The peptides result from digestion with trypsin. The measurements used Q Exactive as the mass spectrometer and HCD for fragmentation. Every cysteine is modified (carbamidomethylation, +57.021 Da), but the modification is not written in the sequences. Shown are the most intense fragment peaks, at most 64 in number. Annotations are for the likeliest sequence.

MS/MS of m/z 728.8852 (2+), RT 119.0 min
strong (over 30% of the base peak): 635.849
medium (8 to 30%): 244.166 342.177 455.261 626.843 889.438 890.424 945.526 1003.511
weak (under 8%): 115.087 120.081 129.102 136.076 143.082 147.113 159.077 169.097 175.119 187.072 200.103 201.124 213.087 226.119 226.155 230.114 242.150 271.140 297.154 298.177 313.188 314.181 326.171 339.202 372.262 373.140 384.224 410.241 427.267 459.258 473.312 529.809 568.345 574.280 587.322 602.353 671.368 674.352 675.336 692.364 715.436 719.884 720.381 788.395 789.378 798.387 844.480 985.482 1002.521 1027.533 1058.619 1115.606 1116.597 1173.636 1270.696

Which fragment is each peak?
147.113 y1 +K, 244.166 y2 +P, 372.262 y3 +K, 473.312 y4 +T, 602.353 y5 +E, 715.436 y6 +L, 844.480 y7 +E, 945.526 y8 +T, 1058.619 y9 +L, 529.809 y9++, 1173.636 y10 +N[Deamidated], 587.322 y10++, 1270.696 y11 +P, 635.849 y11++, 671.368 y12++ +A, 187.072 b2 +DA, 129.102 y1-H2O, 226.155 y2-H2O, 626.843 y11-H2O++, 159.077 a2, 169.097 internal-AP, 213.087 internal-PN[Deamidated], 326.171 internal-PN[Deamidated]L

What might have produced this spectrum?
1. DAPN[Deamidated]LTELETKPK (0.99)

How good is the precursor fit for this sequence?
The error is +7.0 ppm, given a calculated m/z of 728.8801.

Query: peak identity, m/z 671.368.
Identity of m/z 671.368: y12++ - the last 12 residues (APNLTELETKPK), charge 2+.